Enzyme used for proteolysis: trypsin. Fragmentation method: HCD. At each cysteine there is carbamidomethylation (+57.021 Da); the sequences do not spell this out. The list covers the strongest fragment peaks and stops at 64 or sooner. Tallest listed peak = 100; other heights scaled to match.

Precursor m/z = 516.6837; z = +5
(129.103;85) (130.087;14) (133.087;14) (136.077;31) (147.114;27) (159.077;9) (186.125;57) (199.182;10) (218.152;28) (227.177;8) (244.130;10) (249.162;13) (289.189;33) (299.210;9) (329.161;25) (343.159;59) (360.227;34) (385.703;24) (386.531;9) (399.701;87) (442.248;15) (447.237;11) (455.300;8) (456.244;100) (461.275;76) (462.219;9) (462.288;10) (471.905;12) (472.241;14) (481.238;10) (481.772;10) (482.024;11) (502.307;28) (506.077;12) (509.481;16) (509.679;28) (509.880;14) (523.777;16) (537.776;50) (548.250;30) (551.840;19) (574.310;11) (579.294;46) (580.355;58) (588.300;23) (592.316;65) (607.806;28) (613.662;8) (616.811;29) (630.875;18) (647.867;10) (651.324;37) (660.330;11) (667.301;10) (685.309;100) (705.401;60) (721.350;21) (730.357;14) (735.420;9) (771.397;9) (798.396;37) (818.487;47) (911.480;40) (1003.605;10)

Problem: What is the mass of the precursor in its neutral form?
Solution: Computed: 2578.382 Da. Method: (m/z − 1.00728) × 5.

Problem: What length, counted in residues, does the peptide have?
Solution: Residues: 24.

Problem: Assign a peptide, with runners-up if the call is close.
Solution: ERFDHILYTGSTGVGKIIMTAAAK
Estimated confidence: 99%

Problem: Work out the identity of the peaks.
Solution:
y1-H2O: 129.103
y1-NH3: 130.087
Y immonium: 136.077
y1: 147.114
int TG: 159.077
int GK: 186.125
int IL-CO: 199.182
y2: 218.152
int IL: 227.177
int TAA: 244.130
y3: 289.189
int GKI: 299.210
b5++: 343.159
y4: 360.227
b6++: 399.701
b7-H2O++: 447.237
b7++: 456.244
y5: 461.275
y10++: 502.307
b8++: 537.776
b4: 548.250
y11++: 551.840
y6-H2O: 574.310
b9-H2O++: 579.294
y12++: 580.355
b9++: 588.300
y6: 592.316
b10-H2O++: 607.806
b10++: 616.811
y13++: 630.875
b11-H2O++: 651.324
b11++: 660.330
b5-H2O: 667.301
b5: 685.309
y7: 705.401
b13-H2O++: 730.357
b6: 798.396
y8: 818.487
b7: 911.480
y10: 1003.605